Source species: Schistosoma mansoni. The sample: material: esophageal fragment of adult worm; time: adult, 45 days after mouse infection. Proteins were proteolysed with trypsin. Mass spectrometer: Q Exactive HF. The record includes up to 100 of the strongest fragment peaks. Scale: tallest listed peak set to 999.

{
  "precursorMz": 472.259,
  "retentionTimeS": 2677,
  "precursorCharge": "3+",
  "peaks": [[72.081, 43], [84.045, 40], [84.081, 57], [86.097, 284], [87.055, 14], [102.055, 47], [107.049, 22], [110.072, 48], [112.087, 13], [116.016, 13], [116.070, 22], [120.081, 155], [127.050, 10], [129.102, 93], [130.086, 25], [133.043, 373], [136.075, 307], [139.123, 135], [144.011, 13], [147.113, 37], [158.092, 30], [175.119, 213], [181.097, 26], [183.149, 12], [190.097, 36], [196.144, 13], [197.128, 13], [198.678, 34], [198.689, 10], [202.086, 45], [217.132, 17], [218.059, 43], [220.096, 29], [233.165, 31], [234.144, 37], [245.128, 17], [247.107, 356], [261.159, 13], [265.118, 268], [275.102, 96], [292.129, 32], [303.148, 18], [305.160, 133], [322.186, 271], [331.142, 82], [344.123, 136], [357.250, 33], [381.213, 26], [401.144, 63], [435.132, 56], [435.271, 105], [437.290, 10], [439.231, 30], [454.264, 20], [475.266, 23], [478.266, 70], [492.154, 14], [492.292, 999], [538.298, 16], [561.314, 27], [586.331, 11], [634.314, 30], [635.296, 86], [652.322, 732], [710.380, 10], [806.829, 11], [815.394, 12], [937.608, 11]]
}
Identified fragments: 147.113: y1 +K | 234.144: y2 +S | 381.213: y3 +F | 478.266: y4 +P | 439.231: b4 | 538.298: b5 +V | 710.380: b7 +TA | 129.102: y1-18 | 130.086: y1-17 | 72.081: Imm-V | 84.081: Imm-K-17 | 86.097: Imm-L/I | 87.055: Imm-N | 110.072: Imm-H | 120.081: Imm-F
Candidates, best first:
1. STIHVTANIPFSK: 90%
Intensity explained: 15%; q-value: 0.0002; From protein: Large ribosomal subunit protein eL22 (G4LV42); Protein positions: 71-83; Species: Schistosoma mansoni; Precursor neutral mass: 1413.755 Da